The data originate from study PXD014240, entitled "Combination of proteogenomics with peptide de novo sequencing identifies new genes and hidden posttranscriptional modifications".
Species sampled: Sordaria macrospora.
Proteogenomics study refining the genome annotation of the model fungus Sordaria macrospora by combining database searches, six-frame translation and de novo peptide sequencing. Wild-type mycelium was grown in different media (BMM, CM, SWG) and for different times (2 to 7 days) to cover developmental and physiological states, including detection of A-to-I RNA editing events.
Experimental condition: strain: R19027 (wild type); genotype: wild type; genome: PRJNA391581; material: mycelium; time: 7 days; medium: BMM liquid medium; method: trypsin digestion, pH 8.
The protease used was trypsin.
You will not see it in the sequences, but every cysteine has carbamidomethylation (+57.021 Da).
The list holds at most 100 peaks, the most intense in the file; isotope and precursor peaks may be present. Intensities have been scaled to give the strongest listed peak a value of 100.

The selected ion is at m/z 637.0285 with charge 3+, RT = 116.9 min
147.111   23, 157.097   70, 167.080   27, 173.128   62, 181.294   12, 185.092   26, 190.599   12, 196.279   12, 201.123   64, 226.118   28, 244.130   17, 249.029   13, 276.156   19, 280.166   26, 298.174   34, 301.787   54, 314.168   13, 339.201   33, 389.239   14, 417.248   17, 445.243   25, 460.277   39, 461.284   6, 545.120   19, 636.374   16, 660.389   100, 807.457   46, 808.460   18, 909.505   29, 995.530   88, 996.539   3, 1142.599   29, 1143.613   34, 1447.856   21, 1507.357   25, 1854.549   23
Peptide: GVSLLPSLFSTFSLALEK
Estimated probability: 99%
Precursor error: +1.5 ppm; Backbone bonds with an ion: 10 of 17; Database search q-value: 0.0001; Source protein: FAS1 domain-containing protein (SMACR_01367, A0A8S8ZUV7); Residues whose order the peaks leave open: G1-V2, L4-L8, S10-T11, S13-L14
Matched peaks: 147.111: y1, 276.156: y2, 389.239: y3, 460.277: y4, 660.389: y6, 807.457: y7, 995.530: y9, 1142.599: y10, 157.097: b2, 244.130: b3, 226.118: b3-H2O, 339.201: b4-H2O, 167.080: internal PS-H2O, 173.128: internal SL-CO, 185.092: internal PS, 201.123: internal SL, 280.166: internal LPS-H2O, 298.174: internal LPS, 314.168: internal ALE, 445.243: internal PSLF, 461.284: y4 M+1, 808.460: y7 M+1, 996.539: y9 M+1, 1143.613: y10 M+1